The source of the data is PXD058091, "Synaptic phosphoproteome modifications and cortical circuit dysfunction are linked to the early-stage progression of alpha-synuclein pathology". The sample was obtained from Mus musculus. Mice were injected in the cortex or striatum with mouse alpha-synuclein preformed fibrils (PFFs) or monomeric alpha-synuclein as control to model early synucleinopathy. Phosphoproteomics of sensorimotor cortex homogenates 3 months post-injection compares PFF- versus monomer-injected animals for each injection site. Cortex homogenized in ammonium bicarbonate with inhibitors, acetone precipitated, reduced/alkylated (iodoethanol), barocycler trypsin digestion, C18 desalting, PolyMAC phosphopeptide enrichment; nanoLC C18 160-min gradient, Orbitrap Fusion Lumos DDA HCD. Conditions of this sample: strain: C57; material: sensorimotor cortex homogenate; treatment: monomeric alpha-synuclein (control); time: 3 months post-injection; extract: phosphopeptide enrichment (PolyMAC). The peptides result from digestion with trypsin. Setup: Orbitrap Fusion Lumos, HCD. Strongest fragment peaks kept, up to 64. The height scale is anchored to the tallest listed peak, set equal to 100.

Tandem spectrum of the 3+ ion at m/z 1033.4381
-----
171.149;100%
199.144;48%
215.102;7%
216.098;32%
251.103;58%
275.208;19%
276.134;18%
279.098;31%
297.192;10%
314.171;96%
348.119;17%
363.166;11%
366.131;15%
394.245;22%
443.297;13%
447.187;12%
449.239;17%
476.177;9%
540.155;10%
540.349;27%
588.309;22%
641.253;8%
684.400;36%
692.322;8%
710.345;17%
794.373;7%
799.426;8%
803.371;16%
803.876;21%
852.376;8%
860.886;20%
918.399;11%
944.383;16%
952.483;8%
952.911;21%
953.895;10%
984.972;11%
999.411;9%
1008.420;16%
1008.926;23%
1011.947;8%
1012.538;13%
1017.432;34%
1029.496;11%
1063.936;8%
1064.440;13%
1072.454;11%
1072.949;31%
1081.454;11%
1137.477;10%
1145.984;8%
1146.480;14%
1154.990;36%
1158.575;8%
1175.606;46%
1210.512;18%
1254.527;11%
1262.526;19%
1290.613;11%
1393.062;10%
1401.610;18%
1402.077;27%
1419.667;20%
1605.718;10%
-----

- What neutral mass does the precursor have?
  Computed: 3097.292 Da. Method: (m/z − 1.00728) × 3.

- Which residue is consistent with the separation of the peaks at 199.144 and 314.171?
  Observed 115.027, residue mass 115.027, matched to aspartate (D).

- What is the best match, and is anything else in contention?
  VVDYSQFQES[Phospho]DDADEDYGRDSGPPAKK (confidence 99%)

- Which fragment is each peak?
  a2 = 171.149 | b3 = 314.171 | int(YS) = 251.103 | b2 = 199.144 | y11 = 1175.606 | y7 = 684.400 | y21-H3PO4++ = 1154.990 | y19-H3PO4++ = 1017.432 | int(SQ) = 216.098 | int(DY) = 279.098 | y5 = 540.349 | y11++ = 588.309 | int(PPAK) = 394.245 | y18-H3PO4++ = 952.911 | y15++ isotope = 803.876 | y13 = 1419.667 | y16++ = 860.886 | y23-H3PO4++ = 1262.526 | y2 = 275.208 | int(QF) = 276.134 | y25-H3PO4++ = 1401.610 | y13++ = 710.345 | int(DYS-H2O) = 348.119 | y15++ = 803.371 | int(DYS) = 366.131 | y10 = 1012.538 | y4 = 443.297 | int(SQF) = 363.166 | y20-H3PO4++ = 1081.454 | y12 = 1290.613 | y17++ = 918.399 | y15 = 1605.718 | y24++ = 1393.062 | int(PAK) = 297.192 | y16-NH3++ = 852.376 | y11-NH3 = 1158.575 | b6 = 692.322 | y8 = 799.426 | y15-H2O++ = 794.373 | int(VD) = 215.102

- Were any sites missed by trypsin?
  Yes: after R19 and K26 (2 in all).

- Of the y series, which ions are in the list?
  y2, y4, y5, y7, y8, y10, y11, y12, y13, y15, y16, y17 and y24.